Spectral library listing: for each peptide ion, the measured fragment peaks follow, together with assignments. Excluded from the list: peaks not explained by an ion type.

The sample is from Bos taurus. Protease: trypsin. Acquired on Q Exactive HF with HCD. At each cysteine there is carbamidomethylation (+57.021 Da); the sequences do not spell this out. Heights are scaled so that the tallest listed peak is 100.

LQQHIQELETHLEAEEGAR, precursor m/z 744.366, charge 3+
'110.07': 39 imm. H
'175.12': 26 y1
'225.12': 9 b2-NH3
'242.15': 23 b2
'303.18': 10 y3
'495.78': 20 b8²⁺
'496.28': 24 b8²⁺+i
'506.25': 13 y9²⁺
'507.27': 9 b4
'556.77': 12 y10²⁺
'632.30': 20 y6
'727.37': 9 b12-NH3²⁺
'748.41': 7 b6
'761.34': 36 y7
'797.88': 7 y14-NH3²⁺
'798.38': 10 y14-NH3²⁺+i
'806.38': 10 y14²⁺
'862.93': 11 y15²⁺
'874.43': 37 y8
'877.45': 11 b7
'931.45': 14 y16²⁺
'986.96': 13 y17-NH3²⁺
'990.54': 98 b8
'991.54': 100 b8+i
'1011.48': 14 y9
'1112.53': 12 y10
'1119.59': 8 b9
Conf.: 90%